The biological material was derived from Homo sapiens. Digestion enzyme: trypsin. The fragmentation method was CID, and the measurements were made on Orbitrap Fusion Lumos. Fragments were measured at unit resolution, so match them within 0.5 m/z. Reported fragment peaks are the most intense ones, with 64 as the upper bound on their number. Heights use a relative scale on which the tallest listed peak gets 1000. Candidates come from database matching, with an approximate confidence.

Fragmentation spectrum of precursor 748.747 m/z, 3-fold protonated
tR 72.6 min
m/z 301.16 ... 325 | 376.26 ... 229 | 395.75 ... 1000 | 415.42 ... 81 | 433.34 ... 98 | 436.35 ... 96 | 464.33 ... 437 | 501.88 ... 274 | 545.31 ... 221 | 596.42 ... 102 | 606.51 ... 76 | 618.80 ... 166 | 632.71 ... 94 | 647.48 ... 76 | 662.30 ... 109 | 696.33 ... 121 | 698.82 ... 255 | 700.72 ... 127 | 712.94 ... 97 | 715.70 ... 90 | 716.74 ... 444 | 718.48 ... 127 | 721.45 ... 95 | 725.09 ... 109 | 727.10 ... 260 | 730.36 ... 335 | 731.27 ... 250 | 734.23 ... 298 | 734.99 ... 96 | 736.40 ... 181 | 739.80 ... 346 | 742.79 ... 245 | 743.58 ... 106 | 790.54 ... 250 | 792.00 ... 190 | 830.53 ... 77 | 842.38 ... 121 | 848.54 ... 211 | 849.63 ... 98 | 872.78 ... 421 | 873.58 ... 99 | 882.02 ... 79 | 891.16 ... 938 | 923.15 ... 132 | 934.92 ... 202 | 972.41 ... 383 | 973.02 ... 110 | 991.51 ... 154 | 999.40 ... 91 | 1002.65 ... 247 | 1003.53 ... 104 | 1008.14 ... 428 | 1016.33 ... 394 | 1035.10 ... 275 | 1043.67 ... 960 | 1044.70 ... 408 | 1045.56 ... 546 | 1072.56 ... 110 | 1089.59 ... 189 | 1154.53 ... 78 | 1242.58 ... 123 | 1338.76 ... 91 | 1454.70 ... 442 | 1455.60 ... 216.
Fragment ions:
301.16 b1
376.26 y1
395.75 y3^2+
436.35 a2
464.33 b2
501.88 y5^2+
545.31 y6^2+
618.80 y7^2+
662.30 b4
698.82 y8^2+
742.79 precursor-18^3+
790.54 y3
792.00 y10^2+
830.53 b6-18
842.38 y11^2+
848.54 b6
849.63 b6 isotope
882.02 y12-18^2+
891.16 y12^2+
934.92 b13^2+
972.41 y13^2+
1002.65 y5
1003.53 y5 isotope
1089.59 y6
1242.58 b9
1454.70 b11
1455.60 b11 isotope
Top candidate: (+229.16)-AYPTSVC(+57.02)FSPDGK(+229.16)K(+229.16) [99%]
Modifications: a TMT 6/10/11-plex tag on the N-terminus, carbamidomethylation on C7, a TMT 6/10/11-plex tag on K13 and a TMT 6/10/11-plex tag on K14 | Molecular formula: C93[13C]12H165N20[15N]3O28S | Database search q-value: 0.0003 | Observed mass: 2243.219 Da | Order not shown by the fragments: S5-V6, P10-D11, G12-K13